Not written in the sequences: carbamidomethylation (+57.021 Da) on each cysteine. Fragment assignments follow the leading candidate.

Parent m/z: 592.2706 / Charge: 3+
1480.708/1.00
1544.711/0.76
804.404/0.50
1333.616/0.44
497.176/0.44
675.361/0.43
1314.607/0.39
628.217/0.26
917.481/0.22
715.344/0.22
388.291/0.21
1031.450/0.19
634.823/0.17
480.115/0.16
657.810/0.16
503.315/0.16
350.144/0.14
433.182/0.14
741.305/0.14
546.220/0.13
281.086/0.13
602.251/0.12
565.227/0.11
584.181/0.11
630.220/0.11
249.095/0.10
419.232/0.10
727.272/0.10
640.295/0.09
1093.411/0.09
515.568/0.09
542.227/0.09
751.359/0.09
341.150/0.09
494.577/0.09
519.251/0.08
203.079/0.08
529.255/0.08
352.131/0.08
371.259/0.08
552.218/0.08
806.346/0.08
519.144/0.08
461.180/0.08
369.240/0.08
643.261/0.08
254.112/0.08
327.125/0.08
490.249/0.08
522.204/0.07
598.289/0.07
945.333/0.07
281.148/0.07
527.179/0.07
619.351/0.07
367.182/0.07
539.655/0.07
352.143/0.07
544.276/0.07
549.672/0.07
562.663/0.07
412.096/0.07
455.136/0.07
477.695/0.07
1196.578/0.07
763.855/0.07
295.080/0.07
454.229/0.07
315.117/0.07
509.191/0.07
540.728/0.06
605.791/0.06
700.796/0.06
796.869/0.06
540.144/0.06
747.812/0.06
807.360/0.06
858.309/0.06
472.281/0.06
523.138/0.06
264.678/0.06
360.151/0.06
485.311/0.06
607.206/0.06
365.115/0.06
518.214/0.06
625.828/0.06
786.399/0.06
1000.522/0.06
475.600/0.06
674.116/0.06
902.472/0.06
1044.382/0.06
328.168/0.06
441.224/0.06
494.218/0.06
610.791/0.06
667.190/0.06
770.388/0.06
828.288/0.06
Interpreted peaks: 388.291: y3 +KLK, 503.315: y4 +D, 675.361: y6 +GD, 804.404: y7 +E, 917.481: y8 +L, 598.289: y10^2+ +M(ox)M, 1544.711: y13 +PDH, 515.568: y13^3+, 727.272: b6, 858.309: b7 +M, 371.259: y3-NH3, 485.311: y4-H2O, 786.399: y7-H2O, 1314.607: y11-H2O, 657.810: y11-H2O^2+, 1480.708: y13-CH4SO, 763.855: y13-H2O^2+, 806.346: b14-NH3^2+, 350.144: internal PDH, 497.176: internal PDHM(ox), 628.217: internal PDHM(ox)M, 741.305: internal PDHM(ox)ML
Peptide call: TEPDHM(ox)MLEGDDKLK 0.80 or TEPDHMM(ox)LEGDDKLK 0.15
The site of the modification is ambiguous.
Protein: Uncharacterized protein LOC109101848 (LOC109101848, A0A9Q9XYJ4) | Location: 112-126

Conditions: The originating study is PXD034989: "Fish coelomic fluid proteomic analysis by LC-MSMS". The protease used was trypsin. Recorded on timsTOF Pro.